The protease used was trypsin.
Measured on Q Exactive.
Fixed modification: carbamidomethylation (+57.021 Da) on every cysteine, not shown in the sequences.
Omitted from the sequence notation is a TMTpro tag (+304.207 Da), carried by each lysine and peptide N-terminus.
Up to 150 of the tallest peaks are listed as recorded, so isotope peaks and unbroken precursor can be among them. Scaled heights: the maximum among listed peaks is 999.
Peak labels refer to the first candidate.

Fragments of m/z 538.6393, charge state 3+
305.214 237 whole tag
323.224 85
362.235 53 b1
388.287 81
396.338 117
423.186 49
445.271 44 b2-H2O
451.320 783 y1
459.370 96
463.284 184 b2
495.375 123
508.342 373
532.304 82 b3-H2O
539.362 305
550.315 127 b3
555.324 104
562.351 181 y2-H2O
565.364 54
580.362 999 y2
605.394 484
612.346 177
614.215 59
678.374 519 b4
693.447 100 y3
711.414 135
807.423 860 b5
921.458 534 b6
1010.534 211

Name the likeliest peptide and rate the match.
GTSQENIEK
Est. probability: 99%

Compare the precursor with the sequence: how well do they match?
The theoretical m/z is 538.6379, which gives an error of +2.7 ppm.

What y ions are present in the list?
y1, y2 and y3.

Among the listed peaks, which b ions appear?
b1, b2, b3, b4, b5 and b6.